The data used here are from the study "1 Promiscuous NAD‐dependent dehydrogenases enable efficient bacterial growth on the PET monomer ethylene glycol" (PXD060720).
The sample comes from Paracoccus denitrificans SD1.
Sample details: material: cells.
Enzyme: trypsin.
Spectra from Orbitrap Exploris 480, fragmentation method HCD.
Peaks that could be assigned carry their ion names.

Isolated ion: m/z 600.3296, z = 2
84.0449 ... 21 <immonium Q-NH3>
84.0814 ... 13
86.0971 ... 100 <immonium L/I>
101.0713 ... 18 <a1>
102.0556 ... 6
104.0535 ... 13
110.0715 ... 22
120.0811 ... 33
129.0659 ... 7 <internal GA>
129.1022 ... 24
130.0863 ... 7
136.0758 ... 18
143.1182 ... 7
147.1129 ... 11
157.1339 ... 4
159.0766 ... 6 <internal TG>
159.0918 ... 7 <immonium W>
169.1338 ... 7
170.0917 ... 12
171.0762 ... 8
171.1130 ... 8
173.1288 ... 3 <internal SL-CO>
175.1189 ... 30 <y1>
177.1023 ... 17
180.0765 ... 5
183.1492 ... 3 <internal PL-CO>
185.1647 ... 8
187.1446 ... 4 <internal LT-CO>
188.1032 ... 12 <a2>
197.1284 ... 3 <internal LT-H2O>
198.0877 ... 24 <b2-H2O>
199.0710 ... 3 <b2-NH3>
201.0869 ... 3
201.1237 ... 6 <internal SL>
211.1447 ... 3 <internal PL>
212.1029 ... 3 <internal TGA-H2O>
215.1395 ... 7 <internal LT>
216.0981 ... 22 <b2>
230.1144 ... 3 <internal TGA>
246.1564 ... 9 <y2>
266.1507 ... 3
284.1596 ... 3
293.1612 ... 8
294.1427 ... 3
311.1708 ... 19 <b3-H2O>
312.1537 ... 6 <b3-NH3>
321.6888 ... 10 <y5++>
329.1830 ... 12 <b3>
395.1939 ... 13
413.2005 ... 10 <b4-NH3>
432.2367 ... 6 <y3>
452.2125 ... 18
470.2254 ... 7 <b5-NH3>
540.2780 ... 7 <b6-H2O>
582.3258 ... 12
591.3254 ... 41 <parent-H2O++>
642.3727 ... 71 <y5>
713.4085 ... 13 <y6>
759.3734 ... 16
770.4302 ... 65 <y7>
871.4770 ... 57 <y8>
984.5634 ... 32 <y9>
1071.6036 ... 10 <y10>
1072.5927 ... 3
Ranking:
- QSLTGAPLWAR (0.99)
PTMs: none
Calculated mass: 1198.6459 Da
Explained intensity: 68%
Source protein: Zinc metalloprotease (Pden_3998, A1B970)
Position in protein: 100-110
Protein's organism: Paracoccus denitrificans
Precursor neutral mass: 1198.645 Da